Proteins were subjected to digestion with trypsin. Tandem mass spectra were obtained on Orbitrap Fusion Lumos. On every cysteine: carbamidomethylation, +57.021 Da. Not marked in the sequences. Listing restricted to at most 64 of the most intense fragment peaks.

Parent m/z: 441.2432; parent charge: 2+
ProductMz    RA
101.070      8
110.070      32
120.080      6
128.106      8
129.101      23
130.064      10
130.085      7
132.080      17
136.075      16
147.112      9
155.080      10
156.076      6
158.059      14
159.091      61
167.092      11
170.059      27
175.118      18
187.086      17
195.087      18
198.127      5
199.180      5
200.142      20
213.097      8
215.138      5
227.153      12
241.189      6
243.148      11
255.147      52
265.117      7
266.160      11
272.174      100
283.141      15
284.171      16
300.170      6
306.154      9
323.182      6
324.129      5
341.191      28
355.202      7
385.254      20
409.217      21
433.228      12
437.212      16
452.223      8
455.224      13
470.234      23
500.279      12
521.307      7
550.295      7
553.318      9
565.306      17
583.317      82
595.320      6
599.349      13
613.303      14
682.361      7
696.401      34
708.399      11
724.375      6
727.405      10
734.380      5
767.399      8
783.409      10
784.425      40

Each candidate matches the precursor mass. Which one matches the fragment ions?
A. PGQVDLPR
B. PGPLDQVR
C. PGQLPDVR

Selected: A, PGQVDLPR.

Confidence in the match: near certain, 99%
Labelled peaks: 175.118 = y1, 272.174 = y2, 385.254 = y3, 500.279 = y4, 599.349 = y5, 727.405 = y6, 784.425 = y7, 155.080 = b2, 283.141 = b3, 355.202 = y6-H2O 2+, 767.399 = y7-NH3, 255.147 = a3, 101.070 = Imm-Q